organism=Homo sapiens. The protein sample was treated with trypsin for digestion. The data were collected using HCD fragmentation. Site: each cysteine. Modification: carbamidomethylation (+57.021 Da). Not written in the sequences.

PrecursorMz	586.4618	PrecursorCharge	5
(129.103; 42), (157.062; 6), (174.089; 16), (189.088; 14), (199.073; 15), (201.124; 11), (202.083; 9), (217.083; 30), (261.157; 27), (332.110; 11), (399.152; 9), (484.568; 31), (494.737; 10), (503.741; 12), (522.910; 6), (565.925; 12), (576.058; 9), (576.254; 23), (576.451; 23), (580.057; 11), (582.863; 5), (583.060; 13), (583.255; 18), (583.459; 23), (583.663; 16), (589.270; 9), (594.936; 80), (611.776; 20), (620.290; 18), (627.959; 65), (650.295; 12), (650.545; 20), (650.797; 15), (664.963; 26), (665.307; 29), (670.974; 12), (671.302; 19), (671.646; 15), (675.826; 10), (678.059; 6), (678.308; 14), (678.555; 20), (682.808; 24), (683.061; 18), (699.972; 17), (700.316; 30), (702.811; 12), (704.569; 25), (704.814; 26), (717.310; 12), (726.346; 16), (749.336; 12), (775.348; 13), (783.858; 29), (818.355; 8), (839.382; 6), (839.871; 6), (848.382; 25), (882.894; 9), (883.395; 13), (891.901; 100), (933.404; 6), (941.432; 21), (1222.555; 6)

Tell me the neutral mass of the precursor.
(m/z − 1.00728) × 5 = 2927.273 Da.

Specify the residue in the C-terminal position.
That is lysine (K).

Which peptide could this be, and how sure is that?
NSEKEQDSEVSEDTKSEEKETEENK
Confidence in the match: 99%

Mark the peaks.
y2 (261.157), y5 (620.290), y6 (749.336), y8 2+ (503.741), y10 (1222.555), y10 2+ (611.776), y11 2+ (675.826), y12 2+ (726.346), y12 3+ (484.568), y13 2+ (783.858), y13 3+ (522.910), y14 2+ (848.382), y14 3+ (565.925), y15 2+ (891.901), y15 3+ (594.936), y16 2+ (941.432), y16 3+ (627.959), y17 3+ (670.974), b2 (202.083), y1-H2O (129.103), y8-H2O 2+ (494.737), y13-NH3 2+ (775.348), y14-H2O 2+ (839.382), y14-NH3 2+ (839.871), y15-H2O 2+ (882.894), y15-NH3 2+ (883.395), a2 (174.089), p-H2O 5+ (582.863), p-NH3 5+ (583.060), internal SE-CO (189.088), internal SE-H2O (199.073), internal SE (217.083), internal DSE (332.110)

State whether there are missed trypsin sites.
The missed-cleavage count is 3, with no cut after K4, K15 and K19.

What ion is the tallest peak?
m/z 891.901 is due to y15 2+, that is, the last 15 residues (SEDTKSEEKETEENK), charge 2+.